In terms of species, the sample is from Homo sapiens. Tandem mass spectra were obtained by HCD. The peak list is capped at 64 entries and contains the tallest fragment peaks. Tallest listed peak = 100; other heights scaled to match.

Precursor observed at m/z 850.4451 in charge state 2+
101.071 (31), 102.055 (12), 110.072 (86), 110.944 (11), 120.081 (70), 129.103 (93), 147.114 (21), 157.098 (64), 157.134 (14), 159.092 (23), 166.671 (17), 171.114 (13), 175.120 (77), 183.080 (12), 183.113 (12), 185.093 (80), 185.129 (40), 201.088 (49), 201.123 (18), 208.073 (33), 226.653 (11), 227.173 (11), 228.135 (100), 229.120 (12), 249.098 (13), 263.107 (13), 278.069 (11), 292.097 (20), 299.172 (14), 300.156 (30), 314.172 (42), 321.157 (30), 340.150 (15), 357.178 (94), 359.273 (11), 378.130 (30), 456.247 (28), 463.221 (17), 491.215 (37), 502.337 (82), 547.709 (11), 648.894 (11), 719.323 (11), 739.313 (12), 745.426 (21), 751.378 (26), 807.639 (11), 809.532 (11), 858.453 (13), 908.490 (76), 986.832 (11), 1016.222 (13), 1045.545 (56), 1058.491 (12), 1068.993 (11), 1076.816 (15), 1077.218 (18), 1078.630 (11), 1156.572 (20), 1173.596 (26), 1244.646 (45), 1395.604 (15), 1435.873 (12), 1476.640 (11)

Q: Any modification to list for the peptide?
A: Yes. What should be reported: carbamylation on the N-terminus.

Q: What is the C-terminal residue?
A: Residue: arginine (R).

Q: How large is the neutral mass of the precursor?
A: The calculation (m/z − 1.00728) × 2 returns 1698.876 Da.

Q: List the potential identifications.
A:
  [Carbamyl]-LAEVAQHYQDTLIR | near certain, 99%

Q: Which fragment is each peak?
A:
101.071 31 imm(Q)
102.055 12 imm(E)
110.072 86 imm(H)
110.944 11 ?
120.081 70 ?
129.103 93 a1+
147.114 21 ?
157.098 64 b1+
157.134 14 ?
159.092 23 ?
166.671 17 ?
171.114 13 int(VA)
175.120 77 y1+
183.080 12 ?
183.113 12 ?
185.093 80 ?
185.129 40 ?
201.088 49 int(AE)
201.123 18 int(EV-CO)
208.073 33 ?
226.653 11 ?
227.173 11 ?
228.135 100 b2+
229.120 12 int(EV)
249.098 13 ?
263.107 13 ?
278.069 11 ?
292.097 20 ?
299.172 14 int(VAQ)
300.156 30 int(AEV)
314.172 42 ?
321.157 30 ?
340.150 15 ?
357.178 94 b3+
359.273 11 ?
378.130 30 ?
456.247 28 b4+
463.221 17 ?
491.215 37 ?
502.337 82 y4+
547.709 11 ?
648.894 11 ?
719.323 11 ?
739.313 12 ?
745.426 21 y6+
751.378 26 ?
807.639 11 ?
809.532 11 ?
858.453 13 ?
908.490 76 y7+
986.832 11 ?
1016.222 13 ?
1045.545 56 y8+
1058.491 12 ?
1068.993 11 ?
1076.816 15 ?
1077.218 18 ?
1078.630 11 ?
1156.572 20 y9-NH3+
1173.596 26 y9+
1244.646 45 y10+
1395.604 15 ?
1435.873 12 ?
1476.640 11 ?

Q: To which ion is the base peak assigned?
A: The ion at m/z 228.135 is b2+, corresponding to the first 2 residues (LA), charge 1+.